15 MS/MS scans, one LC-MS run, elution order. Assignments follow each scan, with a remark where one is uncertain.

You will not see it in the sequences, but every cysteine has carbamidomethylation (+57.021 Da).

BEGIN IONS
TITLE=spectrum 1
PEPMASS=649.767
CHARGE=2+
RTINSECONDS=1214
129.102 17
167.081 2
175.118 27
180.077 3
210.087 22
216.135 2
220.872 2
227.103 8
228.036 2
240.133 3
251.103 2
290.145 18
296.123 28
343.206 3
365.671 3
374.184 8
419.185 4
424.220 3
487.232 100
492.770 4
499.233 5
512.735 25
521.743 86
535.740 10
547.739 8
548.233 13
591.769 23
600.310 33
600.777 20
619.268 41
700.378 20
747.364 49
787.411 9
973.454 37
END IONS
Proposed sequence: ASS(ph)PEKAEEDR
Confidence in the match: 98%
Chemical formula: C48H80N15O25P; Bonds covered: 7 of 10; Neutral mass: 1297.519 Da; Order not shown by the fragments: A1-S3, P4-E5
Explained peaks:
175.118	y1
227.103	int(PE)
290.145	y2
365.671	y6-NH3++
374.184	y6++
419.185	y3
487.232	y8++
521.743	y9-H3PO4++
548.233	y4
600.777	prec-H3PO4++
619.268	y5
747.364	y6
973.454	y8

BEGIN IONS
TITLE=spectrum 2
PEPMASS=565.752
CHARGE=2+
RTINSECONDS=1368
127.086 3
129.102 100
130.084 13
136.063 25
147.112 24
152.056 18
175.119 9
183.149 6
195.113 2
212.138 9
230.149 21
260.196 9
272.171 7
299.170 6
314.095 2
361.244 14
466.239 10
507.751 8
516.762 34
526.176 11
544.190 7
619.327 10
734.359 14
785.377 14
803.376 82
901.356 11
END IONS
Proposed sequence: TKS(ph)DEETLK
Confidence in the match: 99%
Chemical formula: C43H76N11O22P; Bonds covered: 6 of 8; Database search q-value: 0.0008; Neutral mass: 1129.489 Da; Order not shown by the fragments: T1-K2
Explained peaks:
129.102	y1-H2O
147.112	y1
212.138	b2-H2O
230.149	b2
260.196	y2
299.170	b3-H3PO4
361.244	y3
466.239	y8-H3PO4++
516.762	prec-H3PO4++
619.327	y5
734.359	y6
803.376	y7-H3PO4
901.356	y7

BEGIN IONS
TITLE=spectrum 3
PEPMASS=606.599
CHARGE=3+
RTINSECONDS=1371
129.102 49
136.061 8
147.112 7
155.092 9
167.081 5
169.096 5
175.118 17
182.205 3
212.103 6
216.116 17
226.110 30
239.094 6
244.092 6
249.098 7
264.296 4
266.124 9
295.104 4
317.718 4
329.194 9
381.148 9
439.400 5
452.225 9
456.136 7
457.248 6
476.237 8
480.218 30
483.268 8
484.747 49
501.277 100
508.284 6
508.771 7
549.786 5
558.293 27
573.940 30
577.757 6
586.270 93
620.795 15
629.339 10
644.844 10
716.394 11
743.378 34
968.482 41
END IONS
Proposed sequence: HQDVPS(ph)QDDSKPTQR
Confidence in the match: 85%
Lower-ranked matches: HQDVPSQDDS(ph)KPTQR, probability 5%
The site of the modification is ambiguous.
Chemical formula: C70H113N24O31P; Bonds covered: 6 of 14; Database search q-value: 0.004; Neutral mass: 1816.775 Da; Order not shown by the fragments: H1-Q2, P5-D9, S10-K11, P12-Q14
Explained peaks (top candidate):
175.118	y1
249.098	b2-NH3
266.124	b2
381.148	b3
452.225	a4
480.218	b4
483.268	y4-H2O
501.277	y4
573.940	prec-H3PO4+++
620.795	y11-H3PO4++
716.394	y6

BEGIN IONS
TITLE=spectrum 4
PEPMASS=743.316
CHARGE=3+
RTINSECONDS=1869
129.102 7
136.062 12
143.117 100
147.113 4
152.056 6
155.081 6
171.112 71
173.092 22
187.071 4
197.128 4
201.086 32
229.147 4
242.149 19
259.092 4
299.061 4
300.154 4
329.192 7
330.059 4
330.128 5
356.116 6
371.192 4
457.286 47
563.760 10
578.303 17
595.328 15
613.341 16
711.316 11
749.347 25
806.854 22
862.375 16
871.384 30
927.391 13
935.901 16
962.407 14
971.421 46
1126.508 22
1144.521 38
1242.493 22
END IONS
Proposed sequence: AVAEEDNGSIGEETDSS(ph)PGRK
Confidence in the match: 85%
Lower-ranked matches: AVAEEDNGSIGEETDS(ph)SPGRK, probability 5%
The site of the modification is ambiguous.
Chemical formula: C85H139N26O42P; Bonds covered: 8 of 20; Neutral mass: 2226.926 Da; Order not shown by the fragments: A1-V2, E5-I10, G11-E13, T14-D15, S16-S17, P18-R20
Explained peaks (top candidate):
129.102	y1-H2O
143.117	a2
147.113	y1
155.081	int(PG)
171.112	b2
173.092	int(AE-CO)
187.071	int(GE)
201.086	int(AE)
229.147	y4++
242.149	b3
259.092	int(EE)
300.154	int(VAE)
330.128	int(AEE)
371.192	b4
457.286	y4
613.341	y6-H3PO4
711.316	y6
927.391	y8
1144.521	y11-H3PO4
1242.493	y11

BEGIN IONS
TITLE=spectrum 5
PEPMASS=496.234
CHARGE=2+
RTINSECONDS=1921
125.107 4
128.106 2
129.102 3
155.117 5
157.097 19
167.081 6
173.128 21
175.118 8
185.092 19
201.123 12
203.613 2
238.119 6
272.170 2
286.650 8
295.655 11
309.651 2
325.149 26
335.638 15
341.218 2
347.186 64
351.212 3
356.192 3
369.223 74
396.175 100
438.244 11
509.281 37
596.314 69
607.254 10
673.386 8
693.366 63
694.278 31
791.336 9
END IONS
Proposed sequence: LSPSAS(ph)PPR
Confidence in the match: 99%
Chemical formula: C39H67N12O16P; Bonds covered: 6 of 8; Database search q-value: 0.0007; Neutral mass: 990.453 Da; Order not shown by the fragments: L1-S2, A5-S6
Explained peaks:
157.097	int(SP-CO)
167.081	int(SP-H2O)
173.128	a2
175.118	y1
185.092	int(SP)
201.123	b2
272.170	y2
347.186	y7-H3PO4++
351.212	y3-H2O
369.223	y3
396.175	y7++
438.244	y4-H3PO4
509.281	y5-H3PO4
596.314	y6-H3PO4
607.254	y5
693.366	y7-H3PO4
694.278	y6
791.336	y7

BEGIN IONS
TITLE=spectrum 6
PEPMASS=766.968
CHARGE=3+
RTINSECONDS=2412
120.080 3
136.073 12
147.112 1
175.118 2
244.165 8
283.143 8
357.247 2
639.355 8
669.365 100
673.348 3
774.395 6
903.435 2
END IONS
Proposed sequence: YFDNKDDDS(ph)DTETSNDLPK
Confidence in the match: 60%
Lower-ranked matches: YFDNKDDDSDT(ph)ETSNDLPK, probability 15%; Y(ph)FDNKDDDSDTETSNDLPK, probability 15%
The site of the modification is ambiguous.
Neutral mass: 2297.882 Da
Explained peaks (top candidate):
120.080	imm(F)
136.073	imm(Y)
147.112	y1
244.165	y2
283.143	a2
357.247	y3
673.348	y6
774.395	y7
903.435	y8

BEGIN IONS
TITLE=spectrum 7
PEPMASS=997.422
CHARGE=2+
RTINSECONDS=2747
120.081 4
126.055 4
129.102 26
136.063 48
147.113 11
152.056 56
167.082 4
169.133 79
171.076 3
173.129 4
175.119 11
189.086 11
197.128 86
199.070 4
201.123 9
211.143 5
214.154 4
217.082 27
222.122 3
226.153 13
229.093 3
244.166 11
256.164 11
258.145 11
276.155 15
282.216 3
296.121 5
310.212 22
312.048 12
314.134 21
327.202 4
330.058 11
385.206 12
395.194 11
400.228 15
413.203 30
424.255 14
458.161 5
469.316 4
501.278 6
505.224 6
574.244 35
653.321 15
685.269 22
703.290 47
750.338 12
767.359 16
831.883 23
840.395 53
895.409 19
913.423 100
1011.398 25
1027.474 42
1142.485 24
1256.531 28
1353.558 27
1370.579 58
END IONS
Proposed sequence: SEPVINNDNPLES(ph)NDEK
Confidence in the match: 99%
Chemical formula: C78H125N22O37P; Bonds covered: 7 of 16; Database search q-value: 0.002; Neutral mass: 1992.829 Da; Order not shown by the fragments: S1-E2, I5-N9, P10-S13, N14-D15
Explained peaks:
129.102	y1-H2O
147.113	y1
169.133	int(PV-CO)
189.086	a2
197.128	int(PV)
199.070	b2-H2O
211.143	int(PL)
217.082	b2
229.093	int(NN)
258.145	y2-H2O
276.155	y2
296.121	b3-H2O
310.212	int(PVI)
314.134	b3
327.202	int(VIN)
385.206	a4
395.194	b4-H2O
413.203	b4
424.255	int(PVIN)
458.161	int(NNDN)
505.224	y4
574.244	y5-H3PO4
653.321	int(PVINND)
703.290	y6-H3PO4
840.395	y15-H3PO4++
913.423	y8-H3PO4
1011.398	y8
1027.474	y9-H3PO4
1142.485	y10-H3PO4
1256.531	y11-H3PO4
1370.579	y12-H3PO4

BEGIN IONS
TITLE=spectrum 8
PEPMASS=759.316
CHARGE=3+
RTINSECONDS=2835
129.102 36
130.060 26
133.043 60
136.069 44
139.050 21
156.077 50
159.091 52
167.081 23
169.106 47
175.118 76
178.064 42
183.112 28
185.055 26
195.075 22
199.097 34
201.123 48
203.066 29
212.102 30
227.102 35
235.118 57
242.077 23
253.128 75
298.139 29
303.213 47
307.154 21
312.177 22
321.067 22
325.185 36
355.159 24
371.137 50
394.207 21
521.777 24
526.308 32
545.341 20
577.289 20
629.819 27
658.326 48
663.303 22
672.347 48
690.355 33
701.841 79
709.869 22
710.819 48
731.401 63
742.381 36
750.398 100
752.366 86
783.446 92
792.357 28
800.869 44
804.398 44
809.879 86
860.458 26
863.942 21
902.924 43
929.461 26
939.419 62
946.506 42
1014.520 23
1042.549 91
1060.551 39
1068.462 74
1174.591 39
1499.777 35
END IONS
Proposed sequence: DSGNWDTSGSELS(ph)EGELEKR
Confidence in the match: 99%
Chemical formula: C89H139N26O42P; Bonds covered: 5 of 19; Neutral mass: 2274.926 Da; Order not shown by the fragments: D1-S2, G3-E14, G15-E16, L17-E18
Explained peaks:
159.091	imm(W)
175.118	y1
185.055	b2-H2O
203.066	b2
242.077	b3-H2O
303.213	y2
521.777	y9-H3PO4++
545.341	y4
629.819	y11-H3PO4++
658.326	y12-H3PO4++
701.841	y13-H3PO4++
731.401	y6
752.366	y14-H3PO4++
809.879	y15-H3PO4++
902.924	y16-H3PO4++
929.461	y8-H3PO4
1042.549	y9-H3PO4

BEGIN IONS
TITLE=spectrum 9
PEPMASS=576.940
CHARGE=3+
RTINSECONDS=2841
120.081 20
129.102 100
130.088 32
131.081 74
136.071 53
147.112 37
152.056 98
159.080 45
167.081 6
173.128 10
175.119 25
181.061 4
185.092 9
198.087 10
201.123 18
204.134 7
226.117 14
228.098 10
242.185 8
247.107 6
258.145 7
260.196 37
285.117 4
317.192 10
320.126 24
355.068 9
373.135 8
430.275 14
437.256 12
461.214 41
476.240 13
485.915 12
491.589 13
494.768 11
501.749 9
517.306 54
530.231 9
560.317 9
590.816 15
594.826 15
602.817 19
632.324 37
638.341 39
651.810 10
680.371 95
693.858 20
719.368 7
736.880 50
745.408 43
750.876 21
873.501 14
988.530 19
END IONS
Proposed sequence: SAS(ph)QSSLDKLDQELK
Confidence in the match: 90%
Chemical formula: C68H118N19O31P; Bonds covered: 8 of 14; Neutral mass: 1727.798 Da; Order not shown by the fragments: S1-Q4, S6-L7, D11-E13
Explained peaks:
129.102	y1-H2O
130.088	y1-NH3
131.081	a2
147.112	y1
228.098	b3-H3PO4
242.185	y2-H2O
260.196	y2
373.135	int(DQE)
437.256	y7++
494.768	y8++
594.826	y10++
632.324	y5
638.341	y11++
693.858	y12-NH3++
736.880	y13-H3PO4++
745.408	y6
873.501	y7
988.530	y8

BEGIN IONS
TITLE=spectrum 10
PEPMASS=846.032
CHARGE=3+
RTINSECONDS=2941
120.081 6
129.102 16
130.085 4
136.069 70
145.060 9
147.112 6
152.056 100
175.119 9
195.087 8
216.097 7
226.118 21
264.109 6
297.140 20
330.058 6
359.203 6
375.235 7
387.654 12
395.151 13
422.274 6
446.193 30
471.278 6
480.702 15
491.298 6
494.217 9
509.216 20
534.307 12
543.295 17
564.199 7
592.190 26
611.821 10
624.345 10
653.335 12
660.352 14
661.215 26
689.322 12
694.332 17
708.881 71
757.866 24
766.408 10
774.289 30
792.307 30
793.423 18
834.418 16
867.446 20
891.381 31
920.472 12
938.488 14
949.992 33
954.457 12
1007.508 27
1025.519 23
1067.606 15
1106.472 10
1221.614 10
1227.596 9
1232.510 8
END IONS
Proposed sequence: HGS(ph)MVSLVSGASGYSATSTSS(ph)FKK
Confidence in the match: 70%
Lower-ranked matches: HGS(ph)MVSLVSGASGYSATS(ph)TSSFKK, probability 10%; HGS(ph)MVSLVSGASGYSATSTS(ph)SFKK, probability 10%; HGS(ph)MVSLVSGASGYSATST(ph)SSFKK, probability 5%
The site of the modification is ambiguous.
Neutral mass: 2535.074 Da
Explained peaks (top candidate):
120.081	imm(F)
129.102	y1-H2O
130.085	y1-NH3
147.112	y1
195.087	b2
216.097	int(SGA)
264.109	b3-H3PO4
387.654	b7-H2O++
395.151	b4-H3PO4
422.274	y3
446.193	b8++
480.702	b9-H2O++
491.298	y4-H3PO4
494.217	b5-H3PO4
509.216	b10-H2O++
564.199	a5
592.190	b5
661.215	b6-H2O
694.332	b7-H3PO4
766.408	y7-H3PO4
774.289	b7-H2O
792.307	b7
867.446	y8-H3PO4
891.381	b8
938.488	y9-H3PO4
1025.519	y10-H3PO4
1106.472	b11
1232.510	b13-H2O

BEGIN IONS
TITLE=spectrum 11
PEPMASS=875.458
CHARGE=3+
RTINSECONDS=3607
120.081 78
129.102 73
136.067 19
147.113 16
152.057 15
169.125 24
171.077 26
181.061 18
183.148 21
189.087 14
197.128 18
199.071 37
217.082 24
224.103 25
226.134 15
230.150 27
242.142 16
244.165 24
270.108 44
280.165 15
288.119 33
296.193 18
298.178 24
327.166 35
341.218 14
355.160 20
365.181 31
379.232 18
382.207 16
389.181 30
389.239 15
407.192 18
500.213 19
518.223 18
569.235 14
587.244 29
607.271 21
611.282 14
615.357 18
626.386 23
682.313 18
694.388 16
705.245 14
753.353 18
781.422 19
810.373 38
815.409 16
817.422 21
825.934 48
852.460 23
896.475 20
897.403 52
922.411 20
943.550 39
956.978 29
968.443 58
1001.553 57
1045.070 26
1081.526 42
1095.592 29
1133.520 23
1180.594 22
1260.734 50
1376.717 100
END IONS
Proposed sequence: ESAFTSPISVTKPVVLASGAALSS(ph)PK
Confidence in the match: 80%
Lower-ranked matches: ESAFTSPISVTKPVVLASGAALS(ph)SPK, probability 15%
The site of the modification is ambiguous.
Neutral mass: 2623.352 Da
Explained peaks (top candidate):
120.081	imm(F)
129.102	y1-H2O
147.113	y1
189.087	a2
197.128	int(PV)
199.071	b2-H2O
217.082	b2
230.150	int(TK)
244.165	y2
270.108	b3-H2O
280.165	int(SPI-H2O)
288.119	b3
298.178	int(SPI)
407.192	int(SAFT)
518.223	b5-H2O
611.282	y5
626.386	int(PISVTK)
682.313	y6
753.353	y7
810.373	y8
896.475	y18++
897.403	y9
968.443	y10
1001.553	y20++
1045.070	y21++
1081.526	y11
1095.592	y22++
1180.594	y12
1376.717	y14

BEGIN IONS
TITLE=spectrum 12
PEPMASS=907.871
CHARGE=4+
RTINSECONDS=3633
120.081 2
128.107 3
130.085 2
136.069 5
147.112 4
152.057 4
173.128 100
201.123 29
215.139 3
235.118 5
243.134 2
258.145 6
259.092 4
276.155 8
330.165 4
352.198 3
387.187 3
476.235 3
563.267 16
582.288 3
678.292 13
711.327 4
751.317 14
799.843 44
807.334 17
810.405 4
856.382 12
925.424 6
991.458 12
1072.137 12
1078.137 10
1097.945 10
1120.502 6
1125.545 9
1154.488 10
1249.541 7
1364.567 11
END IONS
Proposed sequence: SLEETLHTVDLS(ph)S(ph)DDDLPHDEEALEDSAEEK
Confidence in the match: 85%
Chemical formula: C143H224N36O70P2; Bonds covered: 17 of 30; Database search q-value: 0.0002; Neutral mass: 3627.455 Da; Order not shown by the fragments: S1-L2, E4-H7, T8-D10, L11-D16, A23-L24, A28-E29
Explained peaks:
130.085	y1-NH3
147.112	y1
173.128	a2
201.123	b2
215.139	int(TL)
235.118	int(PH)
243.134	int(LE)
258.145	y2-H2O
259.092	int(EE)
276.155	y2
330.165	b3
352.198	int(TLH)
387.187	y3-H2O
476.235	y4
563.267	y5
678.292	y6
751.317	y13++
799.843	y14++
807.334	y7
810.405	b7
856.382	y15++
991.458	y9
1120.502	y10
1125.545	b10
1249.541	y11
1364.567	y12

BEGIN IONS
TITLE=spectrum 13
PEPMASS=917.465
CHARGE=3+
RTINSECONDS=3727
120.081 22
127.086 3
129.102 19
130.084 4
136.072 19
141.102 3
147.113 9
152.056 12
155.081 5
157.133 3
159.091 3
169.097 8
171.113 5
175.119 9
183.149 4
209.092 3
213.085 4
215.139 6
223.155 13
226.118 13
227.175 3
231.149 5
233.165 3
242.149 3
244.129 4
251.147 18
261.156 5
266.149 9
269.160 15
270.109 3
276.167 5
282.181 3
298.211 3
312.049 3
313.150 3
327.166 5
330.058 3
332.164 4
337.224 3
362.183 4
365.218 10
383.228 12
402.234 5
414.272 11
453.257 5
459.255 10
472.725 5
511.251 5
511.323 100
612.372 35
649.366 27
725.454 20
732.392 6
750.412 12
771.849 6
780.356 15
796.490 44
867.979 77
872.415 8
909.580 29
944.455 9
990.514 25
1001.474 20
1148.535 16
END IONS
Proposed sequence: HIELGVTGGGS(ph)PENGDGALLAITPPAVK
Confidence in the match: 90%
Chemical formula: C117H193N32O42P; Bonds covered: 10 of 27; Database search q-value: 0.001; Neutral mass: 2749.373 Da; Order not shown by the fragments: H1-I2, E3-V6, G8-L19, P25-V27
Explained peaks:
129.102	y1-H2O
130.084	y1-NH3
141.102	int(PA-CO)
147.113	y1
169.097	int(PA)
171.113	int(LG)
215.139	int(IT)
223.155	a2
227.175	int(LL)
242.149	int(GAL)
251.147	b2
266.149	int(PPA)
298.211	int(ALL)
362.183	b3-H2O
365.218	int(PPAV)
383.228	int(AITP)
414.272	y4
511.323	y5
612.372	y6
649.366	b6
725.454	y7
750.412	b7
780.356	b17-H3PO4++
796.490	y8
872.415	b19-H3PO4++
909.580	y9

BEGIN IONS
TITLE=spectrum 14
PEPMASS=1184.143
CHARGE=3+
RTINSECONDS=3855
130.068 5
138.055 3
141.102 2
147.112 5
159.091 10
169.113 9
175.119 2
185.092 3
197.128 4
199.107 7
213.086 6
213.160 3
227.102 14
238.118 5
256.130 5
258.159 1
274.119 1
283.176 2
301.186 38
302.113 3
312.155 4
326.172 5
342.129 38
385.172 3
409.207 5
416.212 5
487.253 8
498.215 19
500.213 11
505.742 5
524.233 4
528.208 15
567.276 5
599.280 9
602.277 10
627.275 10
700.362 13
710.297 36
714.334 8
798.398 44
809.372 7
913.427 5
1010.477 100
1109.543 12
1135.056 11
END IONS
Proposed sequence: TDPASLETGQDS(ph)EDDSGEPEDWVPDPVDADPGK
Confidence in the match: 35%
Lower-ranked matches: TDPASLETGQDSEDDS(ph)GEPEDWVPDPVDADPGK, probability 30%; TDPASLET(ph)GQDSEDDSGEPEDWVPDPVDADPGK, probability 15%; TDPAS(ph)LETGQDSEDDSGEPEDWVPDPVDADPGK, probability 5%
The site of the modification is ambiguous.
Neutral mass: 3549.407 Da
Explained peaks (top candidate):
147.112	y1
159.091	imm(W)
185.092	int(DP-CO)
197.128	int(VP)
199.107	int(EP-CO)
213.086	int(DP)
227.102	int(EP)
238.118	int(PAS-H2O)
256.130	int(PAS)
274.119	int(DW-CO)
283.176	y3-H2O
301.186	y3
302.113	int(DW)
312.155	int(VPD)
342.129	int(PED)
385.172	b4
409.207	int(VPDP)
416.212	y4
487.253	y5
498.215	int(PVDAD)
505.742	y10++
524.233	int(PDPVD)
528.208	int(PEDW)
567.276	b6-H2O
602.277	y6
627.275	int(PEDWV)
714.334	b7
798.398	y8
913.427	y9
1010.477	y10
1109.543	y11

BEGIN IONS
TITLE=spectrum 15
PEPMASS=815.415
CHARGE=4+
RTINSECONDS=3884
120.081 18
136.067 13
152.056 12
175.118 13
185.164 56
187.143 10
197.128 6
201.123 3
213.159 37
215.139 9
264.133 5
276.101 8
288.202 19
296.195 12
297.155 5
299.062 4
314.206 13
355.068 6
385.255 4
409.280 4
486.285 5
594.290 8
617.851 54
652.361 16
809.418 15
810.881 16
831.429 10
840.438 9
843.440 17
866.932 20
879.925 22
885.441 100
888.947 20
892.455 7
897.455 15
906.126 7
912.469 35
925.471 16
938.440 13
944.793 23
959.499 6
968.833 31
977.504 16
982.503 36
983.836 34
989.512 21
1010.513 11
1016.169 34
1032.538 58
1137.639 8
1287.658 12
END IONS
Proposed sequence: VLTLSERPLDFLDLERPPTT(ph)PQNEEIR
Confidence in the match: 60%
Lower-ranked matches: VLTLS(ph)ERPLDFLDLERPPTTPQNEEIR, probability 20%; VLTLSERPLDFLDLERPPT(ph)TPQNEEIR, probability 10%
The site of the modification is ambiguous.
Neutral mass: 3257.631 Da
Explained peaks (top candidate):
120.081	imm(F)
175.118	y1
185.164	a2
187.143	int(LT-CO)
197.128	int(LT-H2O)
201.123	int(LS)
213.159	b2
215.139	int(LT)
288.202	y2
296.195	b3-H2O
314.206	b3
409.280	b4-H2O
831.429	y14-H3PO4++
885.441	y7
888.947	y15-H3PO4++
944.793	y23+++
1016.169	y25+++

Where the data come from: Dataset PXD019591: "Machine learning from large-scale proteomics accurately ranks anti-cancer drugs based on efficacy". Species: Homo sapiens. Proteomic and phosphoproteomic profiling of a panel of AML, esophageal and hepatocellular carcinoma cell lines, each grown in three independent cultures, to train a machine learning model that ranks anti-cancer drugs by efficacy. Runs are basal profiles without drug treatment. Digestion enzyme: trypsin. The spectra were recorded on Q Exactive Plus.